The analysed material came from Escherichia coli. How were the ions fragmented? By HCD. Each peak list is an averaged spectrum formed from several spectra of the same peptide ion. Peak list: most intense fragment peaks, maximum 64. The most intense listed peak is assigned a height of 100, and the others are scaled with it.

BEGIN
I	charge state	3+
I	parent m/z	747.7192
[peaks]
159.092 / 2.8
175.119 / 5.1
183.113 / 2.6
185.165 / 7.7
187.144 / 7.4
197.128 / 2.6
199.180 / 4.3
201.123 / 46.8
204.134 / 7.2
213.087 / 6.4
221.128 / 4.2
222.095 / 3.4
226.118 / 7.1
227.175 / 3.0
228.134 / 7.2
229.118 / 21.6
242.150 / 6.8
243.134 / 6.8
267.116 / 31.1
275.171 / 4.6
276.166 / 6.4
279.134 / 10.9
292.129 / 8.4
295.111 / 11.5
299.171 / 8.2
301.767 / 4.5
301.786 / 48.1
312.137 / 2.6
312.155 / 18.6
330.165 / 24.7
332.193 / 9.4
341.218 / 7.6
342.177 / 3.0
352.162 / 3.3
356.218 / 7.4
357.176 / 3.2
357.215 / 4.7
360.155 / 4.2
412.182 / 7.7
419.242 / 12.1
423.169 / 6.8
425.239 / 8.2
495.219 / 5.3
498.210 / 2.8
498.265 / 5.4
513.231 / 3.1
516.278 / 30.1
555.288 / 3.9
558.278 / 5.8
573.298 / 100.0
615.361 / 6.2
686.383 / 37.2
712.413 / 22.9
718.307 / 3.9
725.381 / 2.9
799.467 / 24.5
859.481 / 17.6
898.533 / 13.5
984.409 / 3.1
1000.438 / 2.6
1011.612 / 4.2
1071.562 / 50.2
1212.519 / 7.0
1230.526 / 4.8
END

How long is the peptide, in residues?
Its length is 22 residues.

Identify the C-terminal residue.
Lysine (K)

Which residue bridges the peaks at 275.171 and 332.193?
The gap is 57.022, which matches glycine (G), residue mass 57.021.

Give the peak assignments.
y2 +GK 204.134, y3 +A 275.171, y4 +G 332.193, y6 +PS 516.278, y7 +G 573.298, y8 +L 686.383, y9 +L 799.467, y10 +V 898.533, y11 +L 1011.612, b2 +DI 229.118, b3 +T 330.165, b5 +LD 558.278, b6 +C[Carbamidomethyl] 718.307, b9 +PQG 1000.438, b11 +ET 1230.526, y6-H2O 498.265, y7-H2O 555.288, b3-H2O 312.155, b4-H2O 425.239, b11-H2O 1212.519, a2 201.123, int. LL-CO 199.180, int. PQ 226.118, int. LL 227.175, int. PQGE 412.182, int. PQGET 513.231

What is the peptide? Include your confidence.
DITLDC[Carbamidomethyl]PQGETLVLLGPSGAGK - almost certain

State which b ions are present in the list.
b2, b3, b5, b6, b9 and b11.

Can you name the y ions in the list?
y2, y3, y4, y6, y7, y8, y9, y10 and y11.